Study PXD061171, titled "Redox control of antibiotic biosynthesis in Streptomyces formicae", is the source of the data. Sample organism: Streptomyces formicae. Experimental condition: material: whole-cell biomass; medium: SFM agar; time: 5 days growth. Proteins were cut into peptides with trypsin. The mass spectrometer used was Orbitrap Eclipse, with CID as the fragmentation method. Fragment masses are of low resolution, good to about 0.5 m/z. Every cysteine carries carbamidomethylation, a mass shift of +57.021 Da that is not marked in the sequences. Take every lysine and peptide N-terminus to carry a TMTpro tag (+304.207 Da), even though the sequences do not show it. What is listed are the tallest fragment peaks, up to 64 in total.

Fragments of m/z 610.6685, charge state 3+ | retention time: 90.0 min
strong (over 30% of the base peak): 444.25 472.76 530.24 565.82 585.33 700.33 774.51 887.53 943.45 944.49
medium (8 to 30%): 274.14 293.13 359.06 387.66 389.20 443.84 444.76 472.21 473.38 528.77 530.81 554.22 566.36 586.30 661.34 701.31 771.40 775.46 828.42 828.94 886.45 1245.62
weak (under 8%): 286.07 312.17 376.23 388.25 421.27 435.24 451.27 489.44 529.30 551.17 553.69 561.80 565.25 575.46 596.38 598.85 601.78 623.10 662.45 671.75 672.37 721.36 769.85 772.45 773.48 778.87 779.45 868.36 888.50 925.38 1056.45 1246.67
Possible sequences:
  ALGDLLGDADPVDVR (almost certain)
Mods: only the fixed ones | Formula: C73[13C]7H133N19[15N]2O27 | Theoretical neutral mass: 1828.9855 Da | Error: -1.0 ppm | Protein: MOSC domain-containing protein (KY5_3306c, A0A291QA53) | Precursor neutral mass: 1828.984 Da
Fragment assignments: 274.14 is y2+ | 293.13 is y5++ | 376.23 is b1+ | 389.20 is y3+ | 443.84 is y8++ | 472.21 is y9++ | 489.44 is b2+ | 528.77 is y10++ | 530.24 is b8++ | 565.82 is b9++ | 585.33 is y5+ | 586.30 is y5+ iso1 | 661.34 is b4+ | 662.45 is b4+ iso1 | 700.33 is y6+ | 701.31 is y6+ iso1 | 721.36 is b12++ | 769.85 is b13-H2O++ | 771.40 is y7+ | 772.45 is y7+ iso1 | 774.51 is b5+ | 775.46 is b5+ iso1 | 778.87 is b13++ | 828.42 is b14++ | 868.36 is y8-H2O+ | 886.45 is y8+ | 887.53 is b6+ | 888.50 is b6+ iso1 | 925.38 is y9-H2O+ | 943.45 is y9+ | 944.49 is y9+ iso1 | 1056.45 is y10+ | 1245.62 is b10+ | 1246.67 is b10+ iso1